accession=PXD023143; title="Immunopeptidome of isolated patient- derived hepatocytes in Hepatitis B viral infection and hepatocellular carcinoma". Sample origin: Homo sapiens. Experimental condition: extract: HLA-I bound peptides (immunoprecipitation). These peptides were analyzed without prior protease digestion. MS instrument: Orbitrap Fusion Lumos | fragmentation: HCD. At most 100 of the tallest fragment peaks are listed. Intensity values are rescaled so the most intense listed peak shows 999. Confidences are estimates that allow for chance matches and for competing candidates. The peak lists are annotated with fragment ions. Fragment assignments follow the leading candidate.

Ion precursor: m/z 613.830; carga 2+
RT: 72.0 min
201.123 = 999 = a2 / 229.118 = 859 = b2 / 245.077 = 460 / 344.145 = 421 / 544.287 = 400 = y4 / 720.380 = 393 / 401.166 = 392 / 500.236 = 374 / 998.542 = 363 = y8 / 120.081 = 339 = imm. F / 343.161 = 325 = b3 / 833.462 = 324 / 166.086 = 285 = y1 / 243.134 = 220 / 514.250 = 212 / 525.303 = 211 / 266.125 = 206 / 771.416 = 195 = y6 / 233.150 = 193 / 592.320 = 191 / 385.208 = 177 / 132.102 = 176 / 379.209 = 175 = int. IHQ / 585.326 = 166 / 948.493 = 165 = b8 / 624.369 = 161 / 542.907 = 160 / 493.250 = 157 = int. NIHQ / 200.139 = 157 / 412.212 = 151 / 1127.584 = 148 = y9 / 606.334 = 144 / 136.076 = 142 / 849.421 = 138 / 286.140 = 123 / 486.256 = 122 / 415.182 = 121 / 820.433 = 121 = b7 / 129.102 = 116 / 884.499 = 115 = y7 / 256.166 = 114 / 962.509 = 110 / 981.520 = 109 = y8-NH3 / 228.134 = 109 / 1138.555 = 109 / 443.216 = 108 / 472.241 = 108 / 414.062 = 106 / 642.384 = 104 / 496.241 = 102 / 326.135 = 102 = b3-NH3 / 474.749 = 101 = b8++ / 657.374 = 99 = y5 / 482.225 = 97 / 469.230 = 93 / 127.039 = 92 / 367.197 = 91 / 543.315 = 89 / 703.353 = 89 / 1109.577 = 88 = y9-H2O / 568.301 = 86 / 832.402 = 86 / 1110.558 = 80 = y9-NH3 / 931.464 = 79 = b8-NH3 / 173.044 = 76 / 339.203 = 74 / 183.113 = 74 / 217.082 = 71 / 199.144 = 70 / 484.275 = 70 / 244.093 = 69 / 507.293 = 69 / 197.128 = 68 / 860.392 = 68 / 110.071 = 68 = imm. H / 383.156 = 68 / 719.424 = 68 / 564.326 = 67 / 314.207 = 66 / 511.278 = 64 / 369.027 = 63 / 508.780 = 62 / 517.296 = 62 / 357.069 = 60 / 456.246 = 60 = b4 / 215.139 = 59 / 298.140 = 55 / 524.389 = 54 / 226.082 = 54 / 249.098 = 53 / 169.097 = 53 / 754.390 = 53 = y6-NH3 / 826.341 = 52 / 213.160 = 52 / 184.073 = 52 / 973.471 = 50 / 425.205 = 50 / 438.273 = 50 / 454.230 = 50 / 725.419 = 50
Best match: VENLNIHQIF
Conf.: confident
Next best: none in contention
Monoisotopic mass: 1225.6455 Da; Backbone bonds with an ion: 9 of 9; Protein: Microtubule-actin cross-linking factor 1, isoforms 1/2/3/4/5 (MACF1, Q9UPN3)